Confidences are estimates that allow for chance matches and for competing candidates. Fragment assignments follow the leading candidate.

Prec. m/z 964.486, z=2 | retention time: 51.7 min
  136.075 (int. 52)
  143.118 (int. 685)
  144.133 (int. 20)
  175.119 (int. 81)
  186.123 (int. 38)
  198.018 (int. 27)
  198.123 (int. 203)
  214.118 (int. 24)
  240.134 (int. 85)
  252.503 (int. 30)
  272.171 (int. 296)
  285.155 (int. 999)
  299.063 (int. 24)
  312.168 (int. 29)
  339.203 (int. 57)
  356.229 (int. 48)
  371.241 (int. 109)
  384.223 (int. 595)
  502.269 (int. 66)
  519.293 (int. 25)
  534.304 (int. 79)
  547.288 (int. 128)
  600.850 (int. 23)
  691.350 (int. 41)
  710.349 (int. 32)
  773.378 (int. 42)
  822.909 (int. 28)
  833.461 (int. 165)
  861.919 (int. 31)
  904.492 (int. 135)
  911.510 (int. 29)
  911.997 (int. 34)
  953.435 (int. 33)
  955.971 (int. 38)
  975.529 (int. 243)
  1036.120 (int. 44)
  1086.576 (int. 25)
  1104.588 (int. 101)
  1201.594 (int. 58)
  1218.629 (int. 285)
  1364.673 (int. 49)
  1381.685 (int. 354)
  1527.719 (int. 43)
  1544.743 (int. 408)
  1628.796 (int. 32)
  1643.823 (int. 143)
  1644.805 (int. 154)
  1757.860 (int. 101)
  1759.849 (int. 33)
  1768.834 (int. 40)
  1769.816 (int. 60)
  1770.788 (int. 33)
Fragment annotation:
| m/z | ion |
|---|---|
| 175.119 | y(1) |
| 272.171 | y(2) |
| 371.241 | y(3) |
| 534.304 | y(4) |
| 833.461 | y(7) |
| 904.492 | y(8) |
| 975.529 | y(9) |
| 1104.588 | y(10) |
| 1218.629 | y(11) |
| 1381.685 | y(12) |
| 691.350 | y(12)^2 |
| 1544.743 | y(13) |
| 1643.823 | y(14) |
| 1757.860 | y(15) |
| 285.155 | b(2) |
| 384.223 | b(3) |
| 547.288 | b(4) |
| 710.349 | b(5) |
| 953.435 | b(7) |
| 1086.576 | y(10)-18 |
| 1201.594 | y(11)-17 |
| 1364.673 | y(12)-17 |
| 1527.719 | y(13)-17 |
| 143.118 | a(1) |
| 356.229 | a(3) |
| 519.293 | a(4) |
| 955.971 | precursor-17^2 |
| 186.123 | internal NV-28 |
| 214.118 | internal NV |
| 136.075 | immonium Y |
Best match: [Carbamidomethyl]-INVYYNEAAGNKYVPR
Probability: 90%
Other possibilities: none
Chemical formula: C87H130N24O26 | Explained intensity: 83% | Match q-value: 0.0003 | From protein: Tubulin beta-2A chain (Tubb2a, Q7TMM9) | Protein's organism: Mus musculus | Residues whose order the peaks leave open: G10-K12

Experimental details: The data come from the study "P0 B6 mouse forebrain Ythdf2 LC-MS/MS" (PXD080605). Material from Mus musculus was analysed. Conditions of this sample: strain: C57BL/6; material: forebrain; time: postnatal day 0; genotype: Mettl14 conditional knockout (Nestin-Cre); treatment: Ythdf2 antibody pull-down; extract: co-immunoprecipitation, in-gel digest. Digestion enzyme: trypsin. The spectra come from Q Exactive Plus, and fragmentation was by HCD.